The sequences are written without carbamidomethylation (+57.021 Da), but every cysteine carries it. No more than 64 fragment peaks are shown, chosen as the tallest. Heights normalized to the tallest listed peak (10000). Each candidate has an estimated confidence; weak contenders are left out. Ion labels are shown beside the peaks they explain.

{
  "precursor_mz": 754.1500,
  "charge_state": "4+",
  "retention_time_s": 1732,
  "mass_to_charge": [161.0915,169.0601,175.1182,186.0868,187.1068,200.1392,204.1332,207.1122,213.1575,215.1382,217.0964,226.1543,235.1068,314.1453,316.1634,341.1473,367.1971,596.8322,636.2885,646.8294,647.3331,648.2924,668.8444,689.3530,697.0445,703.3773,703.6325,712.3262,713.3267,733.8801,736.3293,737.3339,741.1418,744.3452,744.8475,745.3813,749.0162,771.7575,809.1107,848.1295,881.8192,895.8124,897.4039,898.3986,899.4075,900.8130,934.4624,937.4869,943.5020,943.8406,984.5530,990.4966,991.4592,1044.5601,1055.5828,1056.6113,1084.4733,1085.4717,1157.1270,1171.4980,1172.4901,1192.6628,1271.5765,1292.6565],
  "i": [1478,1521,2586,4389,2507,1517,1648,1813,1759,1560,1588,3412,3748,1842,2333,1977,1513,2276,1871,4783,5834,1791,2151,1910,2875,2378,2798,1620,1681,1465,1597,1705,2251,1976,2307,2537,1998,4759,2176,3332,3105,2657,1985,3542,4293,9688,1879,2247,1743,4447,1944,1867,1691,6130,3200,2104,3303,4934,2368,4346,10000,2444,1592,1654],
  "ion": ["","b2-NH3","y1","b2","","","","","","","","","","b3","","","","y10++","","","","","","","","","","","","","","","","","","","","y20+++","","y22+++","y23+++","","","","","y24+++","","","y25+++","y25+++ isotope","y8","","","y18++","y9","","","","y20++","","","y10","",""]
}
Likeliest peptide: ANQGTTQPKPEQESVLLHAQQQIALQR [90%]
Mods: none
Monoisotopic mass: 3012.5741 Da
Precursor mass error: -1.1 ppm
Measured neutral mass: 3012.571 Da
Residues whose order the peaks leave open: A1-N2, T6-Q7, P8-K9, P10-L17, Q20-Q26

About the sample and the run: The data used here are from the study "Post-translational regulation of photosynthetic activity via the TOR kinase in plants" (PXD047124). Organism of origin: Nicotiana benthamiana. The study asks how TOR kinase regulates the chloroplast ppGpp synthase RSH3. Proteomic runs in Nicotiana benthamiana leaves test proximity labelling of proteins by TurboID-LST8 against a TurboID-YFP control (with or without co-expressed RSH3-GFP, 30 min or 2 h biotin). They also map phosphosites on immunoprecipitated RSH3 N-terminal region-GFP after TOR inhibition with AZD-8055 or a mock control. Conditions of this sample: material: leaf. enzyme=trypsin. How were the spectra acquired? On Q Exactive, using HCD.